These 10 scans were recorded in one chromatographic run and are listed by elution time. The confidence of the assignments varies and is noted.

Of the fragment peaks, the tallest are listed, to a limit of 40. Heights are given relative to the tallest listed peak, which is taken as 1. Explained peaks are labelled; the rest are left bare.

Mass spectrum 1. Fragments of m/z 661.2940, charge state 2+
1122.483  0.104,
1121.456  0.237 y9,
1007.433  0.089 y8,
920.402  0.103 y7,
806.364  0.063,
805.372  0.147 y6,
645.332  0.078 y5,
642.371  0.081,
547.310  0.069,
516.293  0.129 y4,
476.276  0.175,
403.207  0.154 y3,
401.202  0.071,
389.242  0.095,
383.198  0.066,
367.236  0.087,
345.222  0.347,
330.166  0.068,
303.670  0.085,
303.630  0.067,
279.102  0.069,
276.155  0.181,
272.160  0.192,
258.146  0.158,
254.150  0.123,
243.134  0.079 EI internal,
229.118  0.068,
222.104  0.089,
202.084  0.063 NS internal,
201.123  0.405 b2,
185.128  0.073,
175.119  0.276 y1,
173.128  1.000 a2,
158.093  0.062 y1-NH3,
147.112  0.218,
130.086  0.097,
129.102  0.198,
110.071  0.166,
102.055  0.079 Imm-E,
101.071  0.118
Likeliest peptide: TVNSN[Deamidated]C[Carbamidomethyl]EINNR
Match probability: 0.98
Modifications: deamidation on N5 and carbamidomethylation on C6
Formula: C50H84N18O22S
Backbone bonds with an ion: 8 of 10
Protein: Pericentriolar material 1 protein (PCM1, Q15154)
Stretches of unproven order: T1-V2

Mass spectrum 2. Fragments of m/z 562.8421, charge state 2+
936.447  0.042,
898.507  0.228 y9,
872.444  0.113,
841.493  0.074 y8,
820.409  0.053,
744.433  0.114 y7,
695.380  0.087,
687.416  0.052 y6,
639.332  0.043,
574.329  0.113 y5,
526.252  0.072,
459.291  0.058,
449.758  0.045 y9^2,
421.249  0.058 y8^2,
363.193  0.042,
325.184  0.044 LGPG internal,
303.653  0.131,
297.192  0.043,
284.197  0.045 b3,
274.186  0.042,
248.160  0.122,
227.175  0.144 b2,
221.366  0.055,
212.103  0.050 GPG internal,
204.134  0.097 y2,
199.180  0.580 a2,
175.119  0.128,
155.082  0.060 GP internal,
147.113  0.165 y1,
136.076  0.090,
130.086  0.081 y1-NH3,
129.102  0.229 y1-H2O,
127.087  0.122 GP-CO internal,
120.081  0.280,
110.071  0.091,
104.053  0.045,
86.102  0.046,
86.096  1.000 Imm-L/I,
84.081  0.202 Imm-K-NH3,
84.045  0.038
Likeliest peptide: ILGPGLNK[Carbamidomethyl]AGK
Match probability: 0.70

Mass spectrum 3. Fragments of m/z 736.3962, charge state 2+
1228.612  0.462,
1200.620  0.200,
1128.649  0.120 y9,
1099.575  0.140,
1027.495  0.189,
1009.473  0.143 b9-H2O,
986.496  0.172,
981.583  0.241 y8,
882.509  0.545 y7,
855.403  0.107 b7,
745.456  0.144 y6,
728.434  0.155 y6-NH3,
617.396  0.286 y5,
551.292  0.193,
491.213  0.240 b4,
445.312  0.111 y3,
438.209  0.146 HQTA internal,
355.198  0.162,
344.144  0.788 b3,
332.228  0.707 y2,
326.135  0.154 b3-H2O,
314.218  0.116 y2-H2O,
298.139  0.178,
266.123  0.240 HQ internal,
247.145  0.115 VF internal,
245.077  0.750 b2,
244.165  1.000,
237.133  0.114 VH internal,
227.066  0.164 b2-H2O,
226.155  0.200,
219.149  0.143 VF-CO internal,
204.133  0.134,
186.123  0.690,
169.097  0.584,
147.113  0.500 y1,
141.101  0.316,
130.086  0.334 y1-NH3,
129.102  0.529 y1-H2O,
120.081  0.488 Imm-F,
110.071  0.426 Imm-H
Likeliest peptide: EDVFVHQTAIK[Carbamidomethyl]K
Match probability: 0.75

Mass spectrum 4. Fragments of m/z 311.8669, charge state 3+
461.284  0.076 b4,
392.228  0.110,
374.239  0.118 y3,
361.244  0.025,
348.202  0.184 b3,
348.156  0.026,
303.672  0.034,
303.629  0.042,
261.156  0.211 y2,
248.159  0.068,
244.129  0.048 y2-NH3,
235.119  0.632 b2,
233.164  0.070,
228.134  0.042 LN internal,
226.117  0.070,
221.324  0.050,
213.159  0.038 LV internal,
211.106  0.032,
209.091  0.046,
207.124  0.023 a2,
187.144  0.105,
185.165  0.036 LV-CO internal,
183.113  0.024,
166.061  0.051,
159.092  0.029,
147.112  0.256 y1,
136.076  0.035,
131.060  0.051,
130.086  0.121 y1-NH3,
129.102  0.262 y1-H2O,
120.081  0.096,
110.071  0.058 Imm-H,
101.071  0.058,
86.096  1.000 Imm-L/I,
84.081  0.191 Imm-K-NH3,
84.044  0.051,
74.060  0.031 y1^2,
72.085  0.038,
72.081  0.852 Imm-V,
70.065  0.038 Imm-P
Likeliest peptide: PHLLVLNK
Match probability: 0.98
Modifications: none
Formula: C44H76N12O10
Backbone bonds with an ion: 6 of 7
Stretches of unproven order: P1-H2

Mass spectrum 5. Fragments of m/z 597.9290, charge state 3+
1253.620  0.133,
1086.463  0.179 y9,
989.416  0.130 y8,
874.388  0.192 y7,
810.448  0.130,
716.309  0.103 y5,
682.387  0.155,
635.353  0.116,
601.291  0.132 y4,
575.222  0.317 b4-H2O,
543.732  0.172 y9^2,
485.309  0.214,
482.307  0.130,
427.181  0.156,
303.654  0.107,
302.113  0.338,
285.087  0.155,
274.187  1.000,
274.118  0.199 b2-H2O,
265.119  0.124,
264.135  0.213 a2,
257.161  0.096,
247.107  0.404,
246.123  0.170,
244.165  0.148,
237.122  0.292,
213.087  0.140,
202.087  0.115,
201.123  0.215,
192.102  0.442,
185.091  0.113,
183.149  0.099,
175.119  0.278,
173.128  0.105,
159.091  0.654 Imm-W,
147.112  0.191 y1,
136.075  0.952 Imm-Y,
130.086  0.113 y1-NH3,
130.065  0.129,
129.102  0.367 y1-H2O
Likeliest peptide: QYWDIPDGTDC[Carbamidomethyl]HR[Deamidated]K
Match probability: 0.40

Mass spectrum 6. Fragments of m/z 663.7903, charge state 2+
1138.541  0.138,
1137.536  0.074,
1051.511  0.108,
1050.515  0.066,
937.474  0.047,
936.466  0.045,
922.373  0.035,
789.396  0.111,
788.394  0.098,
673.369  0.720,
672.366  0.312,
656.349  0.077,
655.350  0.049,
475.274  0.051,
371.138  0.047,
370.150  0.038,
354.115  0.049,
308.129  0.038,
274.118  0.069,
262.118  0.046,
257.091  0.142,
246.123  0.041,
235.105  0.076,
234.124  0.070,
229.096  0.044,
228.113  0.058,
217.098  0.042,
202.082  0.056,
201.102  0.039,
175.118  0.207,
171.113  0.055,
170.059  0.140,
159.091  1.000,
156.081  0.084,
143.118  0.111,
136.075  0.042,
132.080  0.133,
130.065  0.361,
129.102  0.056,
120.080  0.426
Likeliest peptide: not identified

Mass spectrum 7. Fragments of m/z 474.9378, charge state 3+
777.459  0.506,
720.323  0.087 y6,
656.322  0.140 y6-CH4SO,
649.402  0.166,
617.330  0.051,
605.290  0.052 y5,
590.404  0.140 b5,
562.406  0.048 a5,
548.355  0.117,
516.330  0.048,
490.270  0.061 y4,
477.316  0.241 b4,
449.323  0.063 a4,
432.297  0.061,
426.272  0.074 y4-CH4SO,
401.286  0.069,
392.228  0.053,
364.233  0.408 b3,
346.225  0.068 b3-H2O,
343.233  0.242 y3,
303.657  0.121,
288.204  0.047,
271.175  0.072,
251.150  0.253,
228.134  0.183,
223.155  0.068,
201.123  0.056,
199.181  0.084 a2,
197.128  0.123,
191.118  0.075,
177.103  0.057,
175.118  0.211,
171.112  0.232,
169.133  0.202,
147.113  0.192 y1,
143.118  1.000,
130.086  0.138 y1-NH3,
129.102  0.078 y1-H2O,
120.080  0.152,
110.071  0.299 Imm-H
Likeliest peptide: LLHLLLDDM[Oxidation]PVK
Match probability: 0.99
Modifications: oxidation on M9
Formula: C65H111N15O18S
Backbone bonds with an ion: 8 of 11
Protein: Nuclear pore complex protein Nup205 (NUP205, Q92621)
Stretches of unproven order: L1-H3, P10-V11

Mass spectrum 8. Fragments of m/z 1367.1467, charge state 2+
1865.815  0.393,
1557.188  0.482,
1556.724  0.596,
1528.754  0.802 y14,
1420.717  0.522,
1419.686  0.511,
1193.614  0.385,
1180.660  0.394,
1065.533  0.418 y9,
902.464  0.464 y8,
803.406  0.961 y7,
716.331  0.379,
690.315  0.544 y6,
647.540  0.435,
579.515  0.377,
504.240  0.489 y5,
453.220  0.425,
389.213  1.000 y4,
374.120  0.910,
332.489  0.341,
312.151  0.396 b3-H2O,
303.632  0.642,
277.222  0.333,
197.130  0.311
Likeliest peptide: VTEIQDWSASSPHSAAYVLWDNGAK selected as M+1
Match probability: 0.85
Modifications: none
Formula: C122H178N32O40
Backbone bonds with an ion: 7 of 24
Protein: E3 ubiquitin-protein ligase MIB1 (MIB1, Q86YT6)
Stretches of unproven order: V1-S11, P12-A16, N22-K25

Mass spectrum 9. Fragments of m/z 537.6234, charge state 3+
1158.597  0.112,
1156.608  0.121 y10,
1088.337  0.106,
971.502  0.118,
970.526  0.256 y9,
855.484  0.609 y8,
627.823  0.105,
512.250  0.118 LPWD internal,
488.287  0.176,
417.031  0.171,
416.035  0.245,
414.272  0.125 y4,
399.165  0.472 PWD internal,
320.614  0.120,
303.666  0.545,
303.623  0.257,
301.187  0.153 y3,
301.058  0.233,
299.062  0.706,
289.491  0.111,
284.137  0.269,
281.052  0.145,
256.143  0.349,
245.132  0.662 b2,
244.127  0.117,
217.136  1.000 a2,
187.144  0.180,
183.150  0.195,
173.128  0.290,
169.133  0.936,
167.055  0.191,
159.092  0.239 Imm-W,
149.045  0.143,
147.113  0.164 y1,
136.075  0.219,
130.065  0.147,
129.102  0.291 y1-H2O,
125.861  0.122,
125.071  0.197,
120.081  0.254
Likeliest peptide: IMLPWDPTGK[Carboxymethyl]IGPK
Match probability: 0.70

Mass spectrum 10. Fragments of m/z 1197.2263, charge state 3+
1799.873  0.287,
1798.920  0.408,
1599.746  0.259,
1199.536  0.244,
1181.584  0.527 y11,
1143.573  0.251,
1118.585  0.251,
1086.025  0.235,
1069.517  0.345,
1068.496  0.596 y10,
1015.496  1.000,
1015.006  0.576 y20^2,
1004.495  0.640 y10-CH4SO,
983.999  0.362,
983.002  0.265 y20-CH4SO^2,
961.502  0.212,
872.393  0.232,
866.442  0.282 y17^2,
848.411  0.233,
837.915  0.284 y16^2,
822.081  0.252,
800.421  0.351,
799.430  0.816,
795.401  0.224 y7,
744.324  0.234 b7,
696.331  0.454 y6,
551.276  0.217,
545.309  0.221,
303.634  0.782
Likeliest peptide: SGQDQLDSQQEGWVPEAGPGPLELGSEVSTSVM[Oxidation]R selected as M+3
Match probability: 0.60

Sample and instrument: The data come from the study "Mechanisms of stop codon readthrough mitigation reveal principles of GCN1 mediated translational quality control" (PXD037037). The study's record names Caenorhabditis elegans and Homo sapiens. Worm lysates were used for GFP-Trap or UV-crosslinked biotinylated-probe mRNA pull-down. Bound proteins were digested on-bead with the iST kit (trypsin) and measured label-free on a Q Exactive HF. Digestion protease: trypsin. The mass spectrometer used was Q Exactive HF, with HCD as the fragmentation method.